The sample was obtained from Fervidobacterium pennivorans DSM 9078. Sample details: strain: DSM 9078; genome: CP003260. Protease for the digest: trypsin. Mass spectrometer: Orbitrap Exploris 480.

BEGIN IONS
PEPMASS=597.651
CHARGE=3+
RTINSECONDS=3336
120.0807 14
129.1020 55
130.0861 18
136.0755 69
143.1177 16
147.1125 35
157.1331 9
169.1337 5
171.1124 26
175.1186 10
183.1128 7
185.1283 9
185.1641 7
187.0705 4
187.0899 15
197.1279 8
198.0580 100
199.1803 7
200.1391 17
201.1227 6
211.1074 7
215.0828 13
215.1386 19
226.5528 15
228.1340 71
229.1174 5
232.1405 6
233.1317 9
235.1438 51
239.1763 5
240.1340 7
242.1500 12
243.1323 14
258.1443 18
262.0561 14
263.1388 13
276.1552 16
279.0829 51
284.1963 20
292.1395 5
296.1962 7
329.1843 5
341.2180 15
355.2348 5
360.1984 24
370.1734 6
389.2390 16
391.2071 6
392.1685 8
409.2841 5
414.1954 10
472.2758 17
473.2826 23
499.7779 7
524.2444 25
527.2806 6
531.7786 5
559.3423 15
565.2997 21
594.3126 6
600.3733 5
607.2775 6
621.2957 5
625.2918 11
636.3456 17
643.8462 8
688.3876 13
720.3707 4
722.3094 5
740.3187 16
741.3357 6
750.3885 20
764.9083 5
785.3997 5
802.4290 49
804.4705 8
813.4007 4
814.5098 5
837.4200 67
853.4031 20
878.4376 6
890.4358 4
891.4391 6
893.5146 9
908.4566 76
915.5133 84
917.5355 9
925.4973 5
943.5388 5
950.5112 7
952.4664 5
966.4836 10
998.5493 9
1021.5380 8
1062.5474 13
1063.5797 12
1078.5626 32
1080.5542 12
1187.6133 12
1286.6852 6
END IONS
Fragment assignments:
immonium Y: 136.08
y(1)-H2O: 129.10
a(2): 235.14
y(1): 147.11
y(1)-NH3: 130.09
y(2)-H2O: 258.14
y(4): 472.28
y(2): 276.16
b(2): 263.14
y(10): 1187.61
y(11) 2+: 643.85
y(11): 1286.69
y(10) 2+: 594.31
y(8): 943.54
y(5): 600.37
y(13) 2+: 764.91
y(7): 814.51
Match: YVEIVDEETLKPVEK (probable, 95%)
Formula: C81H131N17O28
Calculated monoisotopic mass: 1789.9349 Da
Intensity explained: 21%
Bond coverage: 9 of 14
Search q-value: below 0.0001
Source protein: Pantothenate synthetase (panC, H9UED8)
Protein positions: 240-254
Taxon: Fervidobacterium pennivorans
Specificity: one end was not made by the enzyme
Residues the ladder does not order: Y1-V2, E3-I4, D6-E7, T9-L10, P12-V13